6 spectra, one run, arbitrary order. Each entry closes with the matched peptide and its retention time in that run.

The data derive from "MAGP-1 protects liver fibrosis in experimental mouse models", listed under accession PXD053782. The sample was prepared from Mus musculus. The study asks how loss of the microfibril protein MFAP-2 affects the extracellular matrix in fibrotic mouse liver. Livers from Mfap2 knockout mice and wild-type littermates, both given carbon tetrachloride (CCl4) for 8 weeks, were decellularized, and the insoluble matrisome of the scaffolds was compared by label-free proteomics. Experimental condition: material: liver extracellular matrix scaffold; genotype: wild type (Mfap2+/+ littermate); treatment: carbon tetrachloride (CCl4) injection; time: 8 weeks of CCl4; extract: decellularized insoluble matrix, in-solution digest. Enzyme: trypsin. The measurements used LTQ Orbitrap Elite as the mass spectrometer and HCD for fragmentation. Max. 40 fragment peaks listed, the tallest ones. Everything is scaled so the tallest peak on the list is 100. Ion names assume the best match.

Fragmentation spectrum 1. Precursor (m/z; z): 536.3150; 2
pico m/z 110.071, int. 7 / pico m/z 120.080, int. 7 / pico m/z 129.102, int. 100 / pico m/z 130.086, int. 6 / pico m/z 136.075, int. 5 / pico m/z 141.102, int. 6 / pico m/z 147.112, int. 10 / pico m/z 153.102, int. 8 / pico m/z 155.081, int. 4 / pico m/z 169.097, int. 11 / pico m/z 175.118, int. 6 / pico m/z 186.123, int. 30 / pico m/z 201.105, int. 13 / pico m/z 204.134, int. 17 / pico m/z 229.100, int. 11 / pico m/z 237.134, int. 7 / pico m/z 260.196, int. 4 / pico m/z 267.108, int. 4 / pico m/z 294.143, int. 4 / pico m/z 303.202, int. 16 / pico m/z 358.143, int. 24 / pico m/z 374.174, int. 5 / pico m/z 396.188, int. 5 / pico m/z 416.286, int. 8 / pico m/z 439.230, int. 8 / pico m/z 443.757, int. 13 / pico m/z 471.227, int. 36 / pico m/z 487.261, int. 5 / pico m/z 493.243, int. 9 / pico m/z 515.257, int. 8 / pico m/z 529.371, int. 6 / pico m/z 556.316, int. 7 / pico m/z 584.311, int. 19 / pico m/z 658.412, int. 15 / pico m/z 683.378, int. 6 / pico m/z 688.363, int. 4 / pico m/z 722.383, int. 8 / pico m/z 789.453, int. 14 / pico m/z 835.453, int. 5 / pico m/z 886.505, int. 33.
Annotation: y1-18 129.102; y1-17 130.086; y1 147.112; b2-17 169.097; b2 186.123; y2 204.134; y3 303.202; internal PME 358.143; internal MEL 374.174; y4 416.286; y8(2+) 443.757; internal PMEL 471.227; internal MELI 487.261; y5 529.371; internal PMELI 584.311; y6 658.412; internal PMELIV 683.378; y7 789.453; y8 886.505
Best hit: GKPMELIVGK [confident, 99%]
Eluted at 31.2 min

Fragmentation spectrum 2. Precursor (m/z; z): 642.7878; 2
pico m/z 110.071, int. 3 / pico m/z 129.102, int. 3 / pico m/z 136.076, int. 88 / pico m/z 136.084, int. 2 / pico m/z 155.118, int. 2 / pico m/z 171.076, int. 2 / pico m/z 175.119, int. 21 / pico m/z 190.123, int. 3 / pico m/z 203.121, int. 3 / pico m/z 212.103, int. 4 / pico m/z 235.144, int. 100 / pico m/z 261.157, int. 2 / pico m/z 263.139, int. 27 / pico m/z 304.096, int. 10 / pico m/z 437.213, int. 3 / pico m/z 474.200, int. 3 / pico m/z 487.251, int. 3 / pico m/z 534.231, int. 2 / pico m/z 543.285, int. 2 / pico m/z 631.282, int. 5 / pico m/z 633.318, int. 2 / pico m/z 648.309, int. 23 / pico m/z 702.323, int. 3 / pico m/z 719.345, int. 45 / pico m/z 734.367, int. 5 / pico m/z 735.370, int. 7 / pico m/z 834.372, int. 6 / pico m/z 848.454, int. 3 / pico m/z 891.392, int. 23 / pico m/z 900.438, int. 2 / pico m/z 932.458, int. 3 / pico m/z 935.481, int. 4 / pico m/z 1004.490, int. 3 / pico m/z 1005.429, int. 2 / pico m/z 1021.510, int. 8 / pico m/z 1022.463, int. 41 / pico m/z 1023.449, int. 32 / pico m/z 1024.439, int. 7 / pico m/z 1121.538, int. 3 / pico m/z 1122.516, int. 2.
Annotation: immonium Y 136.076; y1 175.119; internal PN 212.103; a2 235.144; b2 263.139; internal MGD 304.096; y3 437.213; internal PNFD 474.200; y4-17 534.231; y5-17 631.282; y5 648.309; y6-17 702.323; y6 719.345; y7 834.372; y8 891.392
Best hit: YVMGDAPNFDR [confident, 99%]
Eluted at 36.7 min

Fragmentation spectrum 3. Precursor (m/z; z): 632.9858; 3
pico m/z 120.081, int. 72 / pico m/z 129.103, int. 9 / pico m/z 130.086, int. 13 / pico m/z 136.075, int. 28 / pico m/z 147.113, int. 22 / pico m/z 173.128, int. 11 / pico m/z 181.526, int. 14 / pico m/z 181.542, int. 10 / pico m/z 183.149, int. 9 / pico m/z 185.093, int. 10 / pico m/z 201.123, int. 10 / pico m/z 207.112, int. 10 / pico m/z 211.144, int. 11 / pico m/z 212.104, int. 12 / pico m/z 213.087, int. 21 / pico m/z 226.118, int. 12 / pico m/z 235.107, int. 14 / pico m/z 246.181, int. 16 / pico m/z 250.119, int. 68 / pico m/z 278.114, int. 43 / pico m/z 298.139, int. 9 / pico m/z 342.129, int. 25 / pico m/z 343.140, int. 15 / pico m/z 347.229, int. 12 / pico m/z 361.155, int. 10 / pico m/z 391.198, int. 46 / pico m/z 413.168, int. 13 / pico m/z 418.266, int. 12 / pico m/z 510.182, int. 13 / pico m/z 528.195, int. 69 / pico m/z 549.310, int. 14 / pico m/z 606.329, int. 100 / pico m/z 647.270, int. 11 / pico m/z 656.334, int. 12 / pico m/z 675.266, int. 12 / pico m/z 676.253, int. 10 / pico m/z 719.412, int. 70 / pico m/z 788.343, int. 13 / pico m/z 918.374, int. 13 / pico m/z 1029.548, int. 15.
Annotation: immonium F 120.081; y1-18 129.103; y1-17 130.086; immonium Y 136.075; y1 147.113; internal IP-28 183.149; internal PD-28 185.093; y4-17(2+) 201.123; internal IP 211.144; internal PD 213.087; y2 246.181; a2 250.119; b2 278.114; internal PDE 342.129; y3 347.229; internal GMAT 361.155; b3 391.198; internal PDEA 413.168; y4 418.266; internal PDEAD 528.195; y5 549.310; y6 606.329; internal PDEADF 675.266; y7 719.412
Best hit: NYIPDEADFLLGMATVK [confident, 99%]
Eluted at 78.5 min

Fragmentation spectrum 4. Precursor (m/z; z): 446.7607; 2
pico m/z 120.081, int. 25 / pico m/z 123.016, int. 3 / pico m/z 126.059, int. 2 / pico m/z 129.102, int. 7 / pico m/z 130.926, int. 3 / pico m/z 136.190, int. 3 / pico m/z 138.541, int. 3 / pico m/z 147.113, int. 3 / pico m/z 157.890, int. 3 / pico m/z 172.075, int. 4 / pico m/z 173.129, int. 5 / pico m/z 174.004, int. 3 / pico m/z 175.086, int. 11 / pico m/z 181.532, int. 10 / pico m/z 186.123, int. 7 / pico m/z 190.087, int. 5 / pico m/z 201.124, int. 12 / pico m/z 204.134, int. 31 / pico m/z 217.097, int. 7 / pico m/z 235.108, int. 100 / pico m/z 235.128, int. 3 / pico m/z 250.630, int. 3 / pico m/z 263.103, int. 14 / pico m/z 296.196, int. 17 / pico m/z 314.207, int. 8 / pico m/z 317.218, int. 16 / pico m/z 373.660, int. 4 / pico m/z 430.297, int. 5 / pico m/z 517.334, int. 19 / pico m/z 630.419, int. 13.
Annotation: immonium F 120.081; y1-18 129.102; y1 147.113; internal LS-28 173.129; y2-18 186.123; internal LS 201.124; y2 204.134; a2 235.108; b2 263.103; internal LSL-18 296.196; internal LSL 314.207; y3 317.218; y5 517.334; y6 630.419
Best hit: DFLSLIGK [confident, 99%]
Eluted at 70.9 min

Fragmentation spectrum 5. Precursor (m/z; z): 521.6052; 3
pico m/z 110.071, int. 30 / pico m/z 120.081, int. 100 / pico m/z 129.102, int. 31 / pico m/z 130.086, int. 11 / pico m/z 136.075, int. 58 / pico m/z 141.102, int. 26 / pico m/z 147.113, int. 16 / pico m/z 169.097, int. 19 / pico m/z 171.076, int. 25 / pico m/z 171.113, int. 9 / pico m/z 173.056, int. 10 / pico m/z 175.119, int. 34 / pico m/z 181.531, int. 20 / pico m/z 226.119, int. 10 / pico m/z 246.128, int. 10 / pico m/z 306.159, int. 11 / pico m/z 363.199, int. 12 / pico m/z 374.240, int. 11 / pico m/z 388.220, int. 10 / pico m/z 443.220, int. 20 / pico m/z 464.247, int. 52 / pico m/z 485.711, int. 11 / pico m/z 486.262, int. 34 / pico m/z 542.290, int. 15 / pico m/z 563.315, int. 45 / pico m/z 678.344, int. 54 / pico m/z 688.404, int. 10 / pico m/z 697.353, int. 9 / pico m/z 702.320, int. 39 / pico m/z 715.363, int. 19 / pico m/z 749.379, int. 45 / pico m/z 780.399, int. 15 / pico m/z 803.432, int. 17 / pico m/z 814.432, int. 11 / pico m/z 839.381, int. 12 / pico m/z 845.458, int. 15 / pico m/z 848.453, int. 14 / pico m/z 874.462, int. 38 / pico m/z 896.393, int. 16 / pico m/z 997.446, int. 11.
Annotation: y1 175.119; y3 363.199; y4 464.247; b4 486.262; y5 563.315; y6 678.344; b6-18 697.353; b6 715.363; y7 749.379; b7 814.432; y8 848.453
Best hit: LKEDTQVADVTTSR [confident, 99%]
Likely interfering peptide: YGDGGSSFQSTTGHC(+57.02)VHMR (4+), giving y2 306.159; y3 443.220; y4 542.290; y5 702.320; y6 839.381; y7 896.393; y8 997.446
Eluted at 22.3 min

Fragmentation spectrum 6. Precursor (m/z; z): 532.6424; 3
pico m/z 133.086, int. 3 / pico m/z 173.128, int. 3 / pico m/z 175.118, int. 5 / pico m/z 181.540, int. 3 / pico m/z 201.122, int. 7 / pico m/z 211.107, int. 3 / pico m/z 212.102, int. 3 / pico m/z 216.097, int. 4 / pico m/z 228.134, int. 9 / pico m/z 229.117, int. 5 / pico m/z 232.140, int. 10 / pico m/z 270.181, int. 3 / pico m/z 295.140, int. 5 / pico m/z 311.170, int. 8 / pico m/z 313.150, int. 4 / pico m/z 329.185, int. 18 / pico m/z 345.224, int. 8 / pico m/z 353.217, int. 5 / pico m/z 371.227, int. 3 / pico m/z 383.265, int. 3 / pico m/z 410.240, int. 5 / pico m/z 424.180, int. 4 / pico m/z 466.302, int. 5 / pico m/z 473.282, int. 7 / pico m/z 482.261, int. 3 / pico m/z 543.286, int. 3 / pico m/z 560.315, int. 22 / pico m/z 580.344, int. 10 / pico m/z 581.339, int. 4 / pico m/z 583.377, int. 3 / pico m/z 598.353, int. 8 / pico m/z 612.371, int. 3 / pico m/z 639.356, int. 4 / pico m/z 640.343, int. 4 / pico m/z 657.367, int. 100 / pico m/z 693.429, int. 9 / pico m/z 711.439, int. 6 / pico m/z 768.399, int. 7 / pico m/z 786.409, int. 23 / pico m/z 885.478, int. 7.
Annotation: internal TV-28 173.128; y1 175.118; internal TV 201.122; b2-17 211.107; internal SQ 216.097; b2 228.134; internal VE 229.117; y2 232.140; internal VLG 270.181; internal PSQ-18 295.140; b3-18 311.170; internal PSQ 313.150; b3 329.185; y3 345.224; internal TVLG 371.227; internal VLGL 383.265; b4-18 410.240; y4 473.282; y5-17 543.286; y5 560.315; b6-18 580.344; b6 598.353; y6-18 639.356; y6-17 640.343; y6 657.367; b7-18 693.429; b7 711.439; y7-18 768.399; y7 786.409; y8 885.478
Best hit: VQTVLGLVEPSQLGR [confident, 99%]
Eluted at 63.8 min